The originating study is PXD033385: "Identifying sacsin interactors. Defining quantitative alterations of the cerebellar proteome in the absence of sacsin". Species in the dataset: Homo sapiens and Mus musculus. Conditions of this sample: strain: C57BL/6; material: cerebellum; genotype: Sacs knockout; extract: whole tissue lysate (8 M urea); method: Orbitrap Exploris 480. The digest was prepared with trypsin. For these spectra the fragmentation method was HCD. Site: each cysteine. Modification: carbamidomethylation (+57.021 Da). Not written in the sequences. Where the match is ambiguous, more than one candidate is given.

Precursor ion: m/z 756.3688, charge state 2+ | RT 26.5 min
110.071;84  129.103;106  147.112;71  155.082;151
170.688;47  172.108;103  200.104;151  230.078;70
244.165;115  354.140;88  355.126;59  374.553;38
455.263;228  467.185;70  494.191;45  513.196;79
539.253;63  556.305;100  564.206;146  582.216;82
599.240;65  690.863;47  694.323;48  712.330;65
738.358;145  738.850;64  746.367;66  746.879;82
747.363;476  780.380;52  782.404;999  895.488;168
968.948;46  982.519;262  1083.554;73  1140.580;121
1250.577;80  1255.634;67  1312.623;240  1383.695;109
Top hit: QAGDGTSLPETPNPK, probability 99%
Modifications: none
Elemental formula: C63H102N18O25
Mass error: -2.2 ppm
Intensity explained: 75%
Bonds covered: 12 of 14
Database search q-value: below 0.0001
Measured neutral mass: 1510.723 Da
Residues whose order the peaks leave open: P9-E10, P12-N13
Labelled peaks:
147.112,y(1)+
244.165,y(2)+
455.263,y(4)+
556.305,y(5)+
782.404,y(7)+
895.488,y(8)+
982.519,y(9)+
1083.554,y(10)+
1140.580,y(11)+
1255.634,y(12)+
1312.623,y(13)+
1383.695,y(14)+
200.104,b(2)+
129.103,y(1)-H2O+
354.140,b(4)-H2O+
355.126,b(4)-NH3+
513.196,b(6)-NH3+
599.240,b(7)-H2O+
712.330,b(8)-H2O+
1250.577,b(13)-H2O+
172.108,a(2)+
747.363,parent-H2O++
230.078,internal GDG